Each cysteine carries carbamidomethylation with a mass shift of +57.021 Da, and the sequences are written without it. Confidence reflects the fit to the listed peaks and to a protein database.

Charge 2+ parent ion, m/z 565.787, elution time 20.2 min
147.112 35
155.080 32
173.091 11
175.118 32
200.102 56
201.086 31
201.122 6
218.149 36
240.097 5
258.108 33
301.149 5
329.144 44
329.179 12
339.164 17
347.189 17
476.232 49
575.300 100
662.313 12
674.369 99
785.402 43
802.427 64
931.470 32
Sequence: AGAEQVVEEAK (prob. 99%)
Modifications: none
Chemical formula: C47H79N13O19
Calculated mass: 1129.5615 Da
Residues the ladder does not order: A1-A3
Annotation: 147.11 -> y1; 173.09 -> int AE-CO; 200.10 -> b3; 201.09 -> int AE; 201.12 -> y2-NH3; 218.15 -> y2; 240.10 -> int EQ-H2O; 258.11 -> int EQ; 301.15 -> a4; 329.14 -> b4; 329.18 -> y3-H2O; 347.19 -> y3; 476.23 -> y4; 575.30 -> y5; 674.37 -> y6; 785.40 -> y7-NH3; 802.43 -> y7; 931.47 -> y8

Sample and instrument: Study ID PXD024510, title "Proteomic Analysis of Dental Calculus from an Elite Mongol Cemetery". Dental calculus demineralised and proteins extracted by SP3 modified for calculus, trypsin digestion; nanoLC on C18 HSS T3 column, Q Exactive or Q Exactive HF, data-dependent top-12 HCD. Conditions of this sample: organism: Homo sapiens; material: dental calculus (archaeological); extract: SP3 protein extraction, trypsin digest. Protease: trypsin.